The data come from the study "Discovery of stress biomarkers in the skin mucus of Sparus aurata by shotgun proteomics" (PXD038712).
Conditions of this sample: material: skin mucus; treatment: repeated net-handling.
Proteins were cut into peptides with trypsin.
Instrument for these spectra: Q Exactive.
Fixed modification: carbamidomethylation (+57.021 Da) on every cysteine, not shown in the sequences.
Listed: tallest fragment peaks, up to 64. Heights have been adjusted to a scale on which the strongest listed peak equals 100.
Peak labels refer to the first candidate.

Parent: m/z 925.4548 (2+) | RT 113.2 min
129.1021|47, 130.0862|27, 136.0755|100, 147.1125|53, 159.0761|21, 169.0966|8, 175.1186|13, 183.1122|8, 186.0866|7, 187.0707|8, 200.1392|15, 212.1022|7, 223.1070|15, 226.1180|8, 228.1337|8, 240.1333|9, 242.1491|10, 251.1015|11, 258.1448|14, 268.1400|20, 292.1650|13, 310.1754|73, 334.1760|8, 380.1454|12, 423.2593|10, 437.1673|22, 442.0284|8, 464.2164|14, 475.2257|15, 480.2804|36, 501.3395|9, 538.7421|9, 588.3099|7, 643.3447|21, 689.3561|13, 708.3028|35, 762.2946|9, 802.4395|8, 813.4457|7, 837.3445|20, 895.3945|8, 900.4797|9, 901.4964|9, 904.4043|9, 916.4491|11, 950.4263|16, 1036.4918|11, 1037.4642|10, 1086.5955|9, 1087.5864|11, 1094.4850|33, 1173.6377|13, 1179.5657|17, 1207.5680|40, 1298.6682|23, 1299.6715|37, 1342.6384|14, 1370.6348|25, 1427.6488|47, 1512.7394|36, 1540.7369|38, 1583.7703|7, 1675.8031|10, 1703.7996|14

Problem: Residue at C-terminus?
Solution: Lysine, i.e. K.

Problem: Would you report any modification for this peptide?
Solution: Yes. Modification(s): cyclisation to pyroglutamate on the N-terminus.

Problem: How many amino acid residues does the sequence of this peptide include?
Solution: 16 residues long.

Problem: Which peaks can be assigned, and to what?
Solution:
129.1021,y1-H2O
130.0862,y1-NH3
136.0755,Imm-Y
147.1125,y1
212.1022,internal PN
240.1333,internal LSG-H2O
258.1448,internal LSG
268.1400,b2
292.1650,y2-H2O
310.1754,y2
334.1760,internal GLY
423.2593,y3
480.2804,y4
538.7421,b10-H2O^2
643.3447,y5
708.3028,b6
813.4457,y7
837.3445,b7
900.4797,y8
916.4491,precursor-H2O^2
950.4263,b8
1037.4642,b9
1094.4850,b10
1179.5657,a11
1207.5680,b11
1342.6384,a12
1370.6348,b12
1427.6488,b13
1512.7394,a14
1540.7369,b14
1675.8031,a15
1703.7996,b15

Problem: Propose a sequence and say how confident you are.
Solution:
1. (-17.03)-QRPNNDELSGLYGLYK - 99%

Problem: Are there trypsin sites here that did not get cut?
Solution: No.